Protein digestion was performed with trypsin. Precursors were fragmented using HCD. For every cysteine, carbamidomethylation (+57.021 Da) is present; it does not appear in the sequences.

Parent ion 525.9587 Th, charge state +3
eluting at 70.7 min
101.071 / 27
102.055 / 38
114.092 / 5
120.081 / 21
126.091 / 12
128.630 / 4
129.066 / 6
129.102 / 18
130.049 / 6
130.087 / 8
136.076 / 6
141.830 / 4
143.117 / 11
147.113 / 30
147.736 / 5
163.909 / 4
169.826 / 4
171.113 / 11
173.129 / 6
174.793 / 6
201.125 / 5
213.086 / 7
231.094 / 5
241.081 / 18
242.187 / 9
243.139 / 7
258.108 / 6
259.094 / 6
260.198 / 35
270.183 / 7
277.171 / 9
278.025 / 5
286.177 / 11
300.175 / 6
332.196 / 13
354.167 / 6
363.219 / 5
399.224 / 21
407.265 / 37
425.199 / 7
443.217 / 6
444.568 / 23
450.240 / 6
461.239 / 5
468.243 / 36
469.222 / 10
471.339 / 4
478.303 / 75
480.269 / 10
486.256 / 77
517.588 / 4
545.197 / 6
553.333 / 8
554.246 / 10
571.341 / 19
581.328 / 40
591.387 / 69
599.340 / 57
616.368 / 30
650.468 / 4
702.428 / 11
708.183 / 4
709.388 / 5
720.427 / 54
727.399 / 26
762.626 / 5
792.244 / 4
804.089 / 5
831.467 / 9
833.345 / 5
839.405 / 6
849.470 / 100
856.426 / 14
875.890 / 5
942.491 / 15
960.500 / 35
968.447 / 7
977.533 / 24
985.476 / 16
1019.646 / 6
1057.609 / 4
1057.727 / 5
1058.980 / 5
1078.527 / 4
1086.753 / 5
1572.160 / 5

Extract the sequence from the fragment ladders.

The precursor has m/z 525.9587 and charge 3+, which gives a neutral mass of 1574.854 Da.

From the C-terminus, the y series, with water plus one proton (19.018) as its origin:
y1 147.113: +128.095 = K
y2 260.198: +113.085 = L/I
y3 407.265: +147.067 = F
y4 478.303: +71.038 = A
y5 591.387: +113.084 = L/I
y6 720.427: +129.040 = E
y7 849.470: +129.043 = E
y8 977.533: +128.063 = Q
From the last y ion up to MH+: 598.33 = an unread stretch

b ions, from the N-terminus, starting at a proton (1.007):
b? 171.113: +170.106 = a gap that could be A + V, or G + L/I
b? 270.183: +99.070 = V
b? 399.224: +129.041 = E
b? 486.256: +87.032 = S
b? 599.340: +113.084 = L/I
b? 727.399: +128.059 = Q
b? 985.476: +258.077 = possibly E + E

Together the steps give [170.106]VESLQEELAFLK, with each open stretch written as its mass. L is written for L/I.

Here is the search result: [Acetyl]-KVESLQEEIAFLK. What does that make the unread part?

170.106: [Acetyl]-K, 170.106 by calculation
Total: 1574.856 Da calculated, 1574.854 Da from the precursor.

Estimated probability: 99%
Explained peaks:
Imm-Q 101.071
Imm-E 102.055
Imm-F 120.081
y1-H2O 129.102
y1-NH3 130.087
a1 143.117
y1 147.113
b1 171.113
int SL-CO 173.129
int SL 201.125
int EE-H2O 241.081
a2 242.187
int QE 258.108
int EE 259.094
y2 260.198
b2 270.183
b5++ 300.175
int IAF 332.196
b3 399.224
y3 407.265
int EEIA 443.217
int EIAF 461.239
b4-H2O 468.243
y4 478.303
b4 486.256
a5 571.341
b5-H2O 581.328
y5 591.387
b5 599.340
b6-H2O 709.388
y6 720.427
b6 727.399
y7-H2O 831.467
y7 849.470
y8-NH3 960.500
y8 977.533
b8 985.476